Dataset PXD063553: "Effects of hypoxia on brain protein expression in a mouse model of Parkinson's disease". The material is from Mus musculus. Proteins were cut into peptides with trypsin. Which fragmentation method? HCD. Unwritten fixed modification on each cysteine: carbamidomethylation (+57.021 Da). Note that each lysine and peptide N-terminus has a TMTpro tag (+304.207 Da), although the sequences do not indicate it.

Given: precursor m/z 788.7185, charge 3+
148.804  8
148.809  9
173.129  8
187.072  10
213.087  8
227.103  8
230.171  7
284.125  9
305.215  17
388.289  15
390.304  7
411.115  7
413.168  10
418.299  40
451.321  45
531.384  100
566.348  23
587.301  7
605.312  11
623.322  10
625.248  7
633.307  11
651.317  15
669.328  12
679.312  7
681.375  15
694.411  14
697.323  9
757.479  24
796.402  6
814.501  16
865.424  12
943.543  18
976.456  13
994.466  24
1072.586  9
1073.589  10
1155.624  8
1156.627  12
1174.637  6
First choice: LLPEGEETVES(ph)DDDK
Confidence in the match: 95%
Modifications: phosphorylation on S11; Elemental formula: C85[13C]14H161N18[15N]4O41P; Error: +2.5 ppm; Intensity explained: 68%; Protein: UPF0690 protein C1orf52 homolog (Q9CWU4); Protein's organism: Mus musculus; Observed mass: 2363.134 Da; Order taken from the database: P3-E4, T8-S11
Peak identities: 187.072 (internal-EG) | 227.103 (internal-PE) | 284.125 (internal-PEG) | 305.215 (cleaved tag) | 390.304 (a1) | 413.168 (internal-PEGE) | 418.299 (b1) | 451.321 (y1) | 531.384 (b2) | 566.348 (y2) | 681.375 (y3) | 757.479 (b4) | 796.402 (y4) | 814.501 (b5) | 865.424 (y5-H3PO4) | 943.543 (b6) | 994.466 (y6-H3PO4) | 1072.586 (b7) | 1073.589 (b7 M+1) | 1155.624 (b8-H2O)